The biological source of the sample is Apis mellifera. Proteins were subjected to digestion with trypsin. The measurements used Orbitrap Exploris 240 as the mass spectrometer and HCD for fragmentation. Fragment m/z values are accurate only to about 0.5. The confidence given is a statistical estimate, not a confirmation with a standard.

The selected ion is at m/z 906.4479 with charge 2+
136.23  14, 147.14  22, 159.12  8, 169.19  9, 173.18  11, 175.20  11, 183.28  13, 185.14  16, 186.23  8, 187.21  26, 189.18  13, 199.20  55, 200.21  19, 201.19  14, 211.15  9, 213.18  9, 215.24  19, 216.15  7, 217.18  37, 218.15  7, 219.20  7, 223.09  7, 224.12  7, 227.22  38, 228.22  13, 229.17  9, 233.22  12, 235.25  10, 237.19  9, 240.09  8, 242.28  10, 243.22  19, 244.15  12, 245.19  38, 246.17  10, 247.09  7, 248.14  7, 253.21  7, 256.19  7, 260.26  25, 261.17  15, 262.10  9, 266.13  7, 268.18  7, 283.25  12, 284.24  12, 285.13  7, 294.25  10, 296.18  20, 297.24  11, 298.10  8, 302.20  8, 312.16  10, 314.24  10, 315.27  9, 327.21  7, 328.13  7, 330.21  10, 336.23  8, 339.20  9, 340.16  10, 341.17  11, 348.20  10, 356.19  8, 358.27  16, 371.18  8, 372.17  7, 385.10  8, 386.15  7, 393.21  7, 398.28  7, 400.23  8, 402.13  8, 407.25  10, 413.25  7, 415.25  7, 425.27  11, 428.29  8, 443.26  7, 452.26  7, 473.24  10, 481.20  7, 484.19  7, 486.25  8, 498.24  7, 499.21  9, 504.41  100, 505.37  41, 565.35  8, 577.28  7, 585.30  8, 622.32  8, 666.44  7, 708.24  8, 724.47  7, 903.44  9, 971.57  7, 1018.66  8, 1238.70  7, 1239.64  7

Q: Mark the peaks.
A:
y1+ 147.14
y2+ 260.26
y3+ 407.25
y4+ 504.41
y8+ 903.44
y8++ 452.26
y9+ 1018.66
y11+ 1238.70
b2+ 227.22
b3+ 314.24
b4+ 443.26
y2-H2O+ 242.28
y2-NH3+ 243.22
b3-H2O+ 296.18
b4-H2O+ 425.27
a2+ 199.20
a4+ 415.25
immonium Y 136.23
y4+ isotope 505.37
y11+ isotope 1239.64

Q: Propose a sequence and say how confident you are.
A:
1. LLSEMGYDGDNIPFIK (0.99)

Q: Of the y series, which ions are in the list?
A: y1, y2, y3, y4, y8, y9 and y11.

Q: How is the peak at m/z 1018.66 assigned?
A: The ion observed at m/z 1018.66 is y9+. It represents the last 9 residues (DGDNIPFIK), charge 1+.